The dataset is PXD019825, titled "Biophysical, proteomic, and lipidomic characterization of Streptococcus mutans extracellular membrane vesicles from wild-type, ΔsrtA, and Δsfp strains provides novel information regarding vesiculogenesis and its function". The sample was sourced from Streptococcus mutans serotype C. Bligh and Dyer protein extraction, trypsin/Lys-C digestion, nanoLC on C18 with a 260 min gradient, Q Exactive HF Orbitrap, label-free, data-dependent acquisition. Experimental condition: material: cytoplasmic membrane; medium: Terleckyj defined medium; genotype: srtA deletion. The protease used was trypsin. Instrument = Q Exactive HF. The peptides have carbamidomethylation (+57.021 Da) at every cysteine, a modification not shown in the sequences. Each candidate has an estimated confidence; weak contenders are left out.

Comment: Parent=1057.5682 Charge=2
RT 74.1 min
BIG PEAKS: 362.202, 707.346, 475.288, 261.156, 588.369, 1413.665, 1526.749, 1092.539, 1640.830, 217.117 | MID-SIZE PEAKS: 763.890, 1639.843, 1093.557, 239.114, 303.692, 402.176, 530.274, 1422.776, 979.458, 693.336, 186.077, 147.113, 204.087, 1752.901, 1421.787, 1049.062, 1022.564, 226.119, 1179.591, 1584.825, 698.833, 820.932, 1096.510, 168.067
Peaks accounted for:
362.202 y(3)
707.346 b(12)++
475.288 y(4)
261.156 y(2)
588.369 y(5)
1413.665 b(12)
1526.749 b(13)
1092.539 b(9)
763.890 b(13)++
1639.843 b(14)
239.114 TH internal
402.176 YTH internal
530.274 b(4)
979.458 b(8)
693.336 b(5)
147.113 y(1)
1752.901 b(15)
1421.787 y(13)
1049.062 prec-NH3++
1179.591 b(10)
698.833 b(12)-NH3++
Candidates: {"KYTHYNTALSYALLLTNK": 0.99}
Modified residues: none
Chemical formula: C98H152N24O28
Theoretical neutral mass: 2113.1208 Da
Cleavages seen: 11 of 17
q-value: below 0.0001
Observed mass: 2113.122 Da
Residues whose order the peaks leave open: K1-H4, N6-A8, Y11-A12